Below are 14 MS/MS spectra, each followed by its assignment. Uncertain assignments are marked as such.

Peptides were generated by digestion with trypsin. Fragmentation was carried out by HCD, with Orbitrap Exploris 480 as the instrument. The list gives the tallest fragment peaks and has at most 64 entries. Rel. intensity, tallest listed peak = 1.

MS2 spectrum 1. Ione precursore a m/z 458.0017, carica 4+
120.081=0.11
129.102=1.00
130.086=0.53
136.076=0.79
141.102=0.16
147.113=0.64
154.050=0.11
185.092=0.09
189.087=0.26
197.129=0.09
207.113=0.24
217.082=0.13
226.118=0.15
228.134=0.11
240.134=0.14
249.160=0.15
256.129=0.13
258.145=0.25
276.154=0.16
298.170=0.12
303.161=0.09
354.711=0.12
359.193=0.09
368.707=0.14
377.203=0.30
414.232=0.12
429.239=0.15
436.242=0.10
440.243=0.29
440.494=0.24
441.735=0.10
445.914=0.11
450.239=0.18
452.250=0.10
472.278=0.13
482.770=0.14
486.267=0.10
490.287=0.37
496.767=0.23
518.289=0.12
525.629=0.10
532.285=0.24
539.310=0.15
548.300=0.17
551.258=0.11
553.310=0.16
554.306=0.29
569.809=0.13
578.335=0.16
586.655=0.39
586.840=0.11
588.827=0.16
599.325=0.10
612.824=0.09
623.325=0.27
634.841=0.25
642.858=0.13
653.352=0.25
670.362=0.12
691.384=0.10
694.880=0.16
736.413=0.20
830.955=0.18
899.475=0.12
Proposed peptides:
1) [Carbamidomethyl]-APSKSELRHLYLTEK (0.60)
2) APSK[Carbamidomethyl]SELRHLYLTEK (0.15)
3) anything else (0.25)
The peaks do not settle the modification site.
Assignments, taking the likeliest candidate: 129.102 (y1-H2O); 136.076 (Y immonium); 147.113 (y1); 130.086 (y1-NH3); 490.287 (y4); 377.203 (y3); 653.352 (y5); 258.145 (y2-H2O); 532.285 (b9^2+); 276.154 (y2); 588.827 (b10^2+); 578.335 (y9-NH3^2+); 694.880 (y11^2+); 226.118 (b2); 472.278 (y4-H2O); 256.129 (b5-NH3^2+); 670.362 (b11^2+); 586.840 (y9^2+); 486.267 (int SELR); 452.250 (y7^2+); 359.193 (y3-H2O)

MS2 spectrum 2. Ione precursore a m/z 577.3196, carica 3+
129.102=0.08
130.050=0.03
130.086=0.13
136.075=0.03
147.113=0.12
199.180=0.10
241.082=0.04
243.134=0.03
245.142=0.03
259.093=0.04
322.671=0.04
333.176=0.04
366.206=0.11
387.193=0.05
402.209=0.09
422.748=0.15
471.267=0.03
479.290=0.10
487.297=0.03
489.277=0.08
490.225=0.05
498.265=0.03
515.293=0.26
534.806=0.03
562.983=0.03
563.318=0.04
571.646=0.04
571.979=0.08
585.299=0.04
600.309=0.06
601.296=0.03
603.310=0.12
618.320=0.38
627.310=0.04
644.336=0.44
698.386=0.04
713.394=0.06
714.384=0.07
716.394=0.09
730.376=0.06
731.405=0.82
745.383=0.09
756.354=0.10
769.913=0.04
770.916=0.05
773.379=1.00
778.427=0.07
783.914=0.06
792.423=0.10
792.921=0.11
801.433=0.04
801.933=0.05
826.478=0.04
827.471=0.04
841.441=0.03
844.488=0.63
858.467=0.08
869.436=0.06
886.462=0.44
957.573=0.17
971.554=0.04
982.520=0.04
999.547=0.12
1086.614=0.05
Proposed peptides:
1) [Carbamyl]-RTTLEELLIERGEK (0.80)
2) anything else (0.20)
Assignments: 773.379 (b6); 731.405 (y6); 844.488 (y7); 644.336 (b5); 886.462 (b7); 618.320 (y5); 515.293 (b4); 957.573 (y8); 422.748 (y7^2+); 130.086 (y1-NH3); 147.113 (y1); 999.547 (b8); 792.921 (b13^2+ iso1); 366.206 (y6^2+); 479.290 (y8^2+); 756.354 (b6-NH3); 792.423 (b13^2+); 402.209 (b3); 745.383 (a6); 571.979 (precursor-NH3^3+ iso1); 858.467 (a7); 129.102 (y1-H2O); 489.277 (y4); 714.384 (y6-NH3); 869.436 (b7-NH3); 600.309 (y5-H2O); 713.394 (y6-H2O); 783.914 (b13-NH3^2+); 1086.614 (y9); 387.193 (b6^2+); 571.646 (precursor-NH3^3+); 259.093 (int EE); 241.082 (int EE-H2O); 826.478 (y7-H2O); 971.554 (a8); 982.520 (b8-NH3); 322.671 (b5^2+); 333.176 (y3); 627.310 (b5-NH3); 498.265 (b4-NH3); 471.267 (y4-H2O); 243.134 (int LE); 601.296 (y5-NH3); 487.297 (a4); 534.806 (y9-H2O^2+); 245.142 (y4^2+)

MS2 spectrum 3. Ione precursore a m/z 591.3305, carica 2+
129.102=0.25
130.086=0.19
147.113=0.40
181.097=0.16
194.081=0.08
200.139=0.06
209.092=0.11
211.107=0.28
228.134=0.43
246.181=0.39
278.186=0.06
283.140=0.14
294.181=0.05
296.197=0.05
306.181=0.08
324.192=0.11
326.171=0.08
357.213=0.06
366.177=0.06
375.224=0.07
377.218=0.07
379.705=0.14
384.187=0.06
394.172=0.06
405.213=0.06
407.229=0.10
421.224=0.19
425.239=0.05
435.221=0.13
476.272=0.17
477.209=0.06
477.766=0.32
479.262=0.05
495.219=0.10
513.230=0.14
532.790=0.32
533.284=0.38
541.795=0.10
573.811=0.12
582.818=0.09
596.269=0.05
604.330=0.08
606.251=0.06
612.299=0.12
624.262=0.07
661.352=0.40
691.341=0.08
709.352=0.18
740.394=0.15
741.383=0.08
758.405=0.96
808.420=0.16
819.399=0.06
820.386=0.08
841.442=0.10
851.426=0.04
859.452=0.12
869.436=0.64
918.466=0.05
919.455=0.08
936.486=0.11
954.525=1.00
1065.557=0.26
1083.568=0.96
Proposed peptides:
1) VQLT[Dehydrated]PGQTEVK (0.75)
2) anything else (0.25)
Assignments: 954.525 (y9); 758.405 (y7); 228.134 (b2); 147.113 (y1); 661.352 (y6); 246.181 (y2); 533.284 (y10-NH3^2+); 532.790 (y10-H2O^2+); 477.766 (y9^2+); 211.107 (b2-NH3); 1065.557 (y10-NH3); 129.102 (y1-H2O); 421.224 (y8^2+); 130.086 (y1-NH3); 476.272 (y4); 181.097 (int T[Dehydrated]P); 740.394 (y7-H2O); 513.230 (int PGQTE); 379.705 (y7^2+); 283.140 (int PGQ); 612.299 (int PGQTEV); 936.486 (b9); 324.192 (b3-NH3); 841.442 (y8); 541.795 (y10^2+); 407.229 (b4-NH3); 582.818 (precursor-NH3^2+); 919.455 (b9-NH3); 604.330 (y5); 741.383 (y7-NH3); 375.224 (y3); 366.177 (int T[Dehydrated]PGQ); 357.213 (y3-H2O); 200.139 (a2); 384.187 (int PGQT); 918.466 (b9-H2O); 294.181 (int LT[Dehydrated]P)

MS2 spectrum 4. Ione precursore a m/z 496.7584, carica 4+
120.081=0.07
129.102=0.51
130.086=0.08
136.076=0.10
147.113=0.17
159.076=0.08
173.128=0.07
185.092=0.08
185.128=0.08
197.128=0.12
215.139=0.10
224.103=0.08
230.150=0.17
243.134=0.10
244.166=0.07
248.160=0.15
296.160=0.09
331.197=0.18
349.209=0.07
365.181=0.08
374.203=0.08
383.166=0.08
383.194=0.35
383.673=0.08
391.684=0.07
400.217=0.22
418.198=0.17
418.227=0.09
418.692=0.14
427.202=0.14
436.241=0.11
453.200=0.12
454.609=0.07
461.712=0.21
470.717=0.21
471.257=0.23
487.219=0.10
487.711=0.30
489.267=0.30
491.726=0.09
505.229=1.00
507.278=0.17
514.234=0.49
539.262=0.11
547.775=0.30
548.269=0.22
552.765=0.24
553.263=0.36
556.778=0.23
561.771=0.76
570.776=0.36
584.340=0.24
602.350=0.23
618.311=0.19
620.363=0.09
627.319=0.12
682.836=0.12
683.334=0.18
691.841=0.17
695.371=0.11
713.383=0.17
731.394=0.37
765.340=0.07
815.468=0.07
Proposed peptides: no reliable match

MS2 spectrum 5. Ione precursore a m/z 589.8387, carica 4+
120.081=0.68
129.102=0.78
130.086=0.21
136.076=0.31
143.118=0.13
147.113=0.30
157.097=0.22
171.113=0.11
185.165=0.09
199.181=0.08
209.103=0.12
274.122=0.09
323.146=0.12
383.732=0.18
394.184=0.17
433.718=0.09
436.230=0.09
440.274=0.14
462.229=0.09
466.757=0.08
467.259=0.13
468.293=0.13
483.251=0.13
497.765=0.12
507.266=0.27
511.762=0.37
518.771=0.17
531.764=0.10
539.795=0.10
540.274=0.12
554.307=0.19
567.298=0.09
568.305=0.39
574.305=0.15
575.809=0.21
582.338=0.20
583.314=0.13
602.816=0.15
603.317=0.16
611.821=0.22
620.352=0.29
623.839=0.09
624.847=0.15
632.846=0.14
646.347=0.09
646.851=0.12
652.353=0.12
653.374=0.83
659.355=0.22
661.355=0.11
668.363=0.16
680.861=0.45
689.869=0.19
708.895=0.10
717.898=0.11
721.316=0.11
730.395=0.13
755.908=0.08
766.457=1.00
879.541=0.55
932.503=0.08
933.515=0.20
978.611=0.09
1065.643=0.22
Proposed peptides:
1) [Carbamyl]-LGPGKGHQGFGVLSVILANHAIK (0.50)
2) anything else (0.50)
Assignments: 766.457 (y7); 653.374 (y6); 129.102 (a1); 120.081 (F immonium); 879.541 (y8); 680.861 (b14-H2O^2+); 511.762 (b10^2+); 147.113 (y1); 1065.643 (y10); 157.097 (b1); 130.086 (y1-NH3); 582.338 (y5); 689.869 (b14^2+); 383.732 (y7^2+); 394.184 (int ANHA); 440.274 (y8^2+); 468.293 (y4); 730.395 (b15-H2O^2+); 323.146 (int GHQ); 540.274 (b11^2+); 209.103 (int HA); 646.851 (b13^2+ iso1); 531.764 (b11-NH3^2+); 646.347 (b13^2+); 436.230 (int LANH); 978.611 (y9)

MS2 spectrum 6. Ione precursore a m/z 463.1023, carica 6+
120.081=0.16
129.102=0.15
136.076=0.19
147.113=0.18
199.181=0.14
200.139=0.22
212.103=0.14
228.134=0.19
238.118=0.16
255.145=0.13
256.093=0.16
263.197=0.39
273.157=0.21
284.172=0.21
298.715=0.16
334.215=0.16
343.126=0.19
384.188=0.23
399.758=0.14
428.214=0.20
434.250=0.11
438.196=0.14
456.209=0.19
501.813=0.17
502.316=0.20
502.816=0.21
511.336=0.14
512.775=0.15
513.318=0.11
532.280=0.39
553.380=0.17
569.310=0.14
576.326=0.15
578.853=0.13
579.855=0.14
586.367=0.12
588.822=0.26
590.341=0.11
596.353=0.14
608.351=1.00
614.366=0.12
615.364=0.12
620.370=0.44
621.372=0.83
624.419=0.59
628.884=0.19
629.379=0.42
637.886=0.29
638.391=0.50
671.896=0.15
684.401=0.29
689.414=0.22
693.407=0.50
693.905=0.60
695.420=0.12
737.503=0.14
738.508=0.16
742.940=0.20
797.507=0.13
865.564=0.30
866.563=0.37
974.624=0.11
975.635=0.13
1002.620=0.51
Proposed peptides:
1) LLRGLAIQHPGTQVLIGT[Dehydrated]DSIPNLHK (0.35)
2) LLRGLAIQHPGTQVLIGTD[Dehydrated]SIPNLHK (0.25)
3) LLRGLAIQHPGTQVLIGTDS[Dehydrated]IPNLHK (0.20)
4) anything else (0.20)
The peaks do not settle the modification site.
Assignments, taking the likeliest candidate: 608.351 (y5); 693.905 (b13^2+ iso1); 624.419 (b6); 1002.620 (b9); 693.407 (b13^2+); 620.370 (b12-H2O^2+); 629.379 (b12^2+); 532.280 (y10^2+); 865.564 (b8); 684.401 (b13-H2O^2+); 588.822 (y11^2+); 384.188 (int PGTQ); 284.172 (y2); 502.816 (b9^2+ iso2); 742.940 (b14^2+); 502.316 (b9^2+ iso1); 343.126 (int GT[Dehydrated]DS); 147.113 (y1); 501.813 (b9^2+); 553.380 (b5); 256.093 (int GT[Dehydrated]D); 129.102 (y1-H2O); 737.503 (b7); 199.181 (a2); 975.635 (a9 iso1); 578.853 (b11^2+); 974.624 (a9)

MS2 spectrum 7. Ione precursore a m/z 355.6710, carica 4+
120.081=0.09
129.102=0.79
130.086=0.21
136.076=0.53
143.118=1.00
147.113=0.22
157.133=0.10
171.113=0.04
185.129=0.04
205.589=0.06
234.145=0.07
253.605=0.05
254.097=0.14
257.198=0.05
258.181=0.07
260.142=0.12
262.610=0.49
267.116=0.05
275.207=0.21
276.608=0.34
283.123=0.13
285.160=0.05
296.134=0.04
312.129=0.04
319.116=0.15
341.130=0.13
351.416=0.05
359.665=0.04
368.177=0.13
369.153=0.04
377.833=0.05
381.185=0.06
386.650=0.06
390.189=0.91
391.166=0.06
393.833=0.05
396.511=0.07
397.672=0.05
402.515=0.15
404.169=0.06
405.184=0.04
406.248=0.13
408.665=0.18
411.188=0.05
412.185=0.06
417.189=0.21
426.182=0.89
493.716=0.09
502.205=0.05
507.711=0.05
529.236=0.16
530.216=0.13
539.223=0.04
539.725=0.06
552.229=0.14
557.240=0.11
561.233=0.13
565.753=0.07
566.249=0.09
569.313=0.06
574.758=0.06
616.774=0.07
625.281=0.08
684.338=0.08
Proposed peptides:
1) GITQNALDYMKK plus a calcium ion in place of two protons (+37.947 Da), site not determined (0.90)
Assignments: 143.118 (a2); 129.102 (y1-H2O); 136.076 (Y immonium); 147.113 (y1); 130.086 (y1-NH3); 275.207 (y2); 417.189 (y10^3+); 406.248 (y3); 566.249 (y9-NH3^2+); 625.281 (y10^2+); 258.181 (y2-NH3); 565.753 (y9-H2O^2+); 616.774 (y10-NH3^2+); 574.758 (y9^2+); 569.313 (y4); 257.198 (y2-H2O); 351.416 (precursor-NH3^4+); 285.160 (y4^2+); 171.113 (b2)

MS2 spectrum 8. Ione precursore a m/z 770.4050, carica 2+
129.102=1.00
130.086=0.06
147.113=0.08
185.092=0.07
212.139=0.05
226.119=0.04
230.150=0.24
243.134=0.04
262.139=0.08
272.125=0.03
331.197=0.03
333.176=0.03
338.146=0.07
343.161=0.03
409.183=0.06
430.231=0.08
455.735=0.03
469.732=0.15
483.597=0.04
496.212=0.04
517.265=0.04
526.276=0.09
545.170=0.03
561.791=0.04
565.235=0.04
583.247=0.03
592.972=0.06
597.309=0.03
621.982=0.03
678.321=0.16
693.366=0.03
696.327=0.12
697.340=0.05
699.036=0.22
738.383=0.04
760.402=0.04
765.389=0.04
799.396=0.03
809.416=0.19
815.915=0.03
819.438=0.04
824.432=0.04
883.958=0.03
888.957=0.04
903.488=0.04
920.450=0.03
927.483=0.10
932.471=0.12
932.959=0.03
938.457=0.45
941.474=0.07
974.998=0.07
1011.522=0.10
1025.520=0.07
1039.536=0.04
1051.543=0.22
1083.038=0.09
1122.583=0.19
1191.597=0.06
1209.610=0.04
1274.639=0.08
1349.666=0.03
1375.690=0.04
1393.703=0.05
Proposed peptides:
1) AEHASSLLELASTT[Dehydrated]K (0.50)
2) AEHASSLLELAST[Dehydrated]TK (0.05)
3) anything else (0.45)
The peaks do not settle the modification site.
Assignments, taking the likeliest candidate: 129.102 (y1-H2O); 938.457 (b9); 230.150 (y2); 1051.543 (b10); 1122.583 (b11); 809.416 (b8); 678.321 (b7-H2O); 469.732 (b9^2+); 696.327 (b7); 526.276 (b10^2+); 147.113 (y1); 338.146 (b3); 185.092 (int TT[Dehydrated]); 130.086 (y1-NH3); 1191.597 (b12-H2O); 409.183 (b4); 1393.703 (b14); 212.139 (y2-H2O); 561.791 (b11^2+); 1209.610 (b12); 496.212 (b5); 243.134 (int LE); 565.235 (b6-H2O); 1375.690 (b14-H2O); 517.265 (b10-H2O^2+); 920.450 (b9-H2O); 343.161 (int ASTT[Dehydrated]); 272.125 (int STT[Dehydrated]); 583.247 (b6); 331.197 (y3)

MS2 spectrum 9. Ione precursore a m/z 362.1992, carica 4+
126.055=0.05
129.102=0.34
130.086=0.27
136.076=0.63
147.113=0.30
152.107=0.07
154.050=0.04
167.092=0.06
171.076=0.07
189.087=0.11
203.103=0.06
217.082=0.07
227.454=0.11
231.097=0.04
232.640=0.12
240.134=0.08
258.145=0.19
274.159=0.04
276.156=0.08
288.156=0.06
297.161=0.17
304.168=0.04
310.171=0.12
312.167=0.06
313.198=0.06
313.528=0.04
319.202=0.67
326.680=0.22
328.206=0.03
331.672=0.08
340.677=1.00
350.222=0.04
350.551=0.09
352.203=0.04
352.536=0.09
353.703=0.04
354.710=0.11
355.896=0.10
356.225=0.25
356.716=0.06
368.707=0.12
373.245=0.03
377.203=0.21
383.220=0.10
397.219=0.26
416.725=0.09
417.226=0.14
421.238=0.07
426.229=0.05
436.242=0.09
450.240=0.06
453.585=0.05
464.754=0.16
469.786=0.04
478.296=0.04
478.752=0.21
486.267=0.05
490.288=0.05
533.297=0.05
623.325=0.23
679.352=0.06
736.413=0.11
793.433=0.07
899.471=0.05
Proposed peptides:
1) SELRH[Carbamidomethyl]LYLTEK (0.50)
2) [Carbamidomethyl]-SELRHLYLTEK (0.05)
3) anything else (0.45)
The peaks do not settle the modification site.
Assignments, taking the likeliest candidate: 340.677 (b5^2+); 136.076 (Y immonium); 129.102 (y1-H2O); 147.113 (y1); 130.086 (y1-NH3); 397.219 (b6^2+); 478.752 (b7^2+); 377.203 (y3); 258.145 (y2-H2O); 227.454 (b5^3+); 189.087 (a2); 331.672 (b5-H2O^2+); 276.156 (y2); 217.082 (b2); 793.433 (b6); 203.103 (int TE-CO); 486.267 (b4); 490.288 (y4); 453.585 (y10^3+); 231.097 (int TE)

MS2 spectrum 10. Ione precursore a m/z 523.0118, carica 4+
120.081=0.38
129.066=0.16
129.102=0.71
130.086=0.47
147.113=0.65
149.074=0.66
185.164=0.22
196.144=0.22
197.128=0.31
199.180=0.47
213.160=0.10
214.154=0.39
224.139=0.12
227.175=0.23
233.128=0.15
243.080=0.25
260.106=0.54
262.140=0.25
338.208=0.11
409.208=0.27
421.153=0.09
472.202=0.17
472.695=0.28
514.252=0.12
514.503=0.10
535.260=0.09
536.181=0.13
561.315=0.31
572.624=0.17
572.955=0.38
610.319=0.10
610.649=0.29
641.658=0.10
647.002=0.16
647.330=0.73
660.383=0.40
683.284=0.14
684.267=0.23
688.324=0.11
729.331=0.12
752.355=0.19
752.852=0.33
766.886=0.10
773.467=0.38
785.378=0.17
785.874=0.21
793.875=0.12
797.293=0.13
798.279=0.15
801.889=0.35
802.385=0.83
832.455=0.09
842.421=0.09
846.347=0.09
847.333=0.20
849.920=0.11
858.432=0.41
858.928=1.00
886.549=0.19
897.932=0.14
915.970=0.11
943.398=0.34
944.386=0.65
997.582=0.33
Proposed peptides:
1) MQILVERFKPYC[Carbamidomethyl]N[Deamidated]FDK (0.90)
Assignments: 858.928 (y13^2+); 802.385 (y12^2+); 129.102 (y1-H2O); 944.386 (y7); 147.113 (y1); 260.106 (b2); 199.180 (int IL-CO); 130.086 (y1-NH3); 572.955 (y13^3+); 120.081 (F immonium); 752.852 (y11^2+); 561.315 (int ERFK); 610.649 (y14^3+); 472.695 (y7^2+); 409.208 (y3); 262.140 (y2); 243.080 (b2-NH3); 684.267 (y5); 227.175 (int IL); 185.164 (int LV-CO); 847.333 (y6); 798.279 (int PYC[Carbamidomethyl]N[Deamidated]FD); 536.181 (int PYC[Carbamidomethyl]N[Deamidated]); 793.875 (y12-NH3^2+); 688.324 (y10^2+); 849.920 (y13-H2O^2+); 213.160 (int LV); 535.260 (y12^3+); 421.153 (int PYC[Carbamidomethyl])

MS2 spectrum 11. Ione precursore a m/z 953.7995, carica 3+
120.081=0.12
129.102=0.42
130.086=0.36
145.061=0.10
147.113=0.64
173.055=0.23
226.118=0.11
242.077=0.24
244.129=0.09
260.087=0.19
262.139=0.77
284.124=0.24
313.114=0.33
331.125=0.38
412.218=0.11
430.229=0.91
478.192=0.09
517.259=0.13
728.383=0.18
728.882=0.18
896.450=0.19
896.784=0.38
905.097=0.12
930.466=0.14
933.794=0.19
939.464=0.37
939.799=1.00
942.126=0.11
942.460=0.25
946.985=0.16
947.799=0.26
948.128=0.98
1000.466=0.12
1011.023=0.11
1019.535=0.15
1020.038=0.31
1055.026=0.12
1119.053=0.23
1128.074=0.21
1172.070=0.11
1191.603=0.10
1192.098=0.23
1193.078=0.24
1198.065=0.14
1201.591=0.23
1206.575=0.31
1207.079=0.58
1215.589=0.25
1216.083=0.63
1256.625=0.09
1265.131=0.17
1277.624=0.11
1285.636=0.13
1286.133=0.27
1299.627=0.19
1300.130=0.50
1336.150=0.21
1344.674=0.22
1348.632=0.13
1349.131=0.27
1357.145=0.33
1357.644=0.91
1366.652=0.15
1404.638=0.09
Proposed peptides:
1) [Carbamyl]-ESAFQSEPRISESLVRHASTSSPADK (0.40)
2) anything else (0.60)
Assignments: 948.128 (precursor-NH3^3+); 1357.644 (b25^2+ iso1); 430.229 (y4); 262.139 (y2); 147.113 (y1); 1216.083 (b22^2+ iso1); 1207.079 (b22-NH3^2+); 1300.130 (b24^2+ iso1); 129.102 (y1-H2O); 331.125 (b3); 896.784 (y25^3+ iso1); 130.086 (y1-NH3); 313.114 (b3-H2O); 1357.145 (b25^2+); 1206.575 (b22-H2O^2+); 1020.038 (y19^2+ iso1); 1349.131 (b25-NH3^2+ iso1); 947.799 (precursor-H2O^3+); 1215.589 (b22^2+); 242.077 (b2-H2O); 284.124 (int PAD); 1192.098 (y22^2+ iso1); 1119.053 (y21-NH3^2+); 173.055 (b1); 260.087 (b2); 896.450 (y25^3+); 1299.627 (b24^2+); 728.882 (y14^2+ iso1); 728.383 (y14^2+); 1265.131 (y23^2+); 1019.535 (y19^2+); 930.466 (b16^2+); 517.259 (y5); 1348.632 (b25-NH3^2+); 1000.466 (y10); 120.081 (F immonium); 412.218 (y4-H2O); 1172.070 (b21^2+); 1011.023 (y19-NH3^2+); 145.061 (a1); 1191.603 (y22^2+); 1256.625 (y23-NH3^2+); 244.129 (y2-H2O); 478.192 (b4); 1404.638 (b12)

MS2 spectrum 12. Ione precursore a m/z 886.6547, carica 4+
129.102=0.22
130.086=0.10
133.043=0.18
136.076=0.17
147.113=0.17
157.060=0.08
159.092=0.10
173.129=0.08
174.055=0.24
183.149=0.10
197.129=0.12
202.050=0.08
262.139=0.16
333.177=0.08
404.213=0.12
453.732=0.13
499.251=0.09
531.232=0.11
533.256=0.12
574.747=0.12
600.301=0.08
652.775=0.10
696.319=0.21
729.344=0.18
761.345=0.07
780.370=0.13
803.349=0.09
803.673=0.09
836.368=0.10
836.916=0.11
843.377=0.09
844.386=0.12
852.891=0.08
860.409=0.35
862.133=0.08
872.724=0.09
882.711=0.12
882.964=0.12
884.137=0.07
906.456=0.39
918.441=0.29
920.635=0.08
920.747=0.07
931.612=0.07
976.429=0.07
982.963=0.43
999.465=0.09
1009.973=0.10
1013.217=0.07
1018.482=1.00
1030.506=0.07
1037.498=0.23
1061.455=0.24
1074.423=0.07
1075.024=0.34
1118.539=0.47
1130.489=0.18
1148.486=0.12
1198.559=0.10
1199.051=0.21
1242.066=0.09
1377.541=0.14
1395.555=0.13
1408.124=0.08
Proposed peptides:
1) VPTSNTEGGW[Dioxidation]SC[Carbamidomethyl]SLAEYIRHNDMPIYEAADK (0.85)
2) anything else (0.15)
Assignments: 1018.482 (y17^2+); 1118.539 (y19^2+); 982.963 (y16^2+); 906.456 (y8); 1075.024 (y18^2+); 918.441 (y15^2+); 1061.455 (b10); 1037.498 (y9); 129.102 (y1-H2O); 696.319 (y6); 1199.051 (y20^2+ iso1); 133.043 (C(cam) immonium); 729.344 (b7); 147.113 (y1); 136.076 (Y immonium); 262.139 (y2); 1377.541 (b13-H2O); 780.370 (y13^2+); 1395.555 (b13); 453.732 (y8^2+); 404.213 (y4); 533.256 (y5); 197.129 (b2); 1148.486 (b11); 836.916 (y14^2+); 159.092 (W immonium); 130.086 (y1-NH3); 836.368 (b22^3+); 1009.973 (y17-NH3^2+); 1198.559 (y20^2+); 1242.066 (y21^2+); 843.377 (b9); 499.251 (b5); 600.301 (b6); 333.177 (y3); 1408.124 (y24^2+)

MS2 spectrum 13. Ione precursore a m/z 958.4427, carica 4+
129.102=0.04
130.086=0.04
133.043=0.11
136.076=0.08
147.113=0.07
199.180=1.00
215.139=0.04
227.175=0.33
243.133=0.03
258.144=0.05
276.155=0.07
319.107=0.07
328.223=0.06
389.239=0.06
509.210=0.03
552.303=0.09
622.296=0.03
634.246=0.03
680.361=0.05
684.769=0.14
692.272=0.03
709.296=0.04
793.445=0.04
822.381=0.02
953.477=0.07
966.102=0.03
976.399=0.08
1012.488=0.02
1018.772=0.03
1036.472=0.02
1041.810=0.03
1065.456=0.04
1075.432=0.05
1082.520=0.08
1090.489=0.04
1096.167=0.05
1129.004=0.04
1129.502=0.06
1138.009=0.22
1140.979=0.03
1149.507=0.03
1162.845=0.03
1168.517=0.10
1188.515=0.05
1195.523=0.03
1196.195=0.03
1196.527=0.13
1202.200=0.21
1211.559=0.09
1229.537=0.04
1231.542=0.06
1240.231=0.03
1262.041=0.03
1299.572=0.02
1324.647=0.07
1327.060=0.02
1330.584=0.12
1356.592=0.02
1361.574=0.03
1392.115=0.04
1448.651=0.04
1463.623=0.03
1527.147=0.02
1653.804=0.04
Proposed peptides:
1) LITGC[Carbamidomethyl]YNILANHADPNSGLDESILEEC[Carbamidomethyl]LQYLEK and a calcium ion in place of two protons (+37.947 Da), position not fixed by the fragments (0.90)
Assignments: 199.180 (a2); 227.175 (b2); 1138.009 (y19^2+); 1202.200 (y31^3+); 133.043 (C(cam) immonium); 1168.517 (y30^3+); 552.303 (y4); 1211.559 (y9); 136.076 (Y immonium); 1082.520 (y8); 1324.647 (y10); 147.113 (y1); 276.155 (y2); 319.107 (int TGC[Carbamidomethyl]); 953.477 (y7); 1129.502 (y19-NH3^2+); 389.239 (y3); 328.223 (b3); 258.144 (y2-H2O); 680.361 (y5); 1096.167 (y28^3+); 1188.515 (b22-H2O^2+); 129.102 (y1-H2O); 130.086 (y1-NH3); 215.139 (int IT); 1448.651 (y25^2+); 793.445 (y6); 1129.004 (y19-H2O^2+); 1392.115 (y24^2+); 1653.804 (b15); 966.102 (y25^3+); 1195.523 (y20^2+); 243.133 (int LE); 1041.810 (y27^3+); 1149.507 (y29^3+); 1299.572 (y22^2+); 822.381 (b7); 1356.592 (y23^2+)

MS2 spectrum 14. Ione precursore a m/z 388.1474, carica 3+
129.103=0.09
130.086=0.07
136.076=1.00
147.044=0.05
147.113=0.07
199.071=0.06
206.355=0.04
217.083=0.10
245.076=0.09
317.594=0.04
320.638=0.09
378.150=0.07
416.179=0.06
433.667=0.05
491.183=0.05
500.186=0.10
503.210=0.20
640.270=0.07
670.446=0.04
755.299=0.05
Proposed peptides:
1) YDEDHSGD[Dehydrated]DK (0.40)
2) YDEDHSGDD[Dehydrated]K (0.40)
3) YDEDHS[Dehydrated]GDDK (0.05)
The peaks do not settle the modification site.
Assignments, taking the likeliest candidate: 136.076 (Y immonium); 503.210 (y5); 217.083 (int DE-CO); 500.186 (y9^2+); 129.103 (y1-H2O); 245.076 (int DE); 320.638 (y6^2+); 130.086 (y1-NH3); 640.270 (y6); 378.150 (y7^2+); 147.113 (y1); 416.179 (y4); 491.183 (y9-H2O^2+); 755.299 (y7); 433.667 (y8-H2O^2+)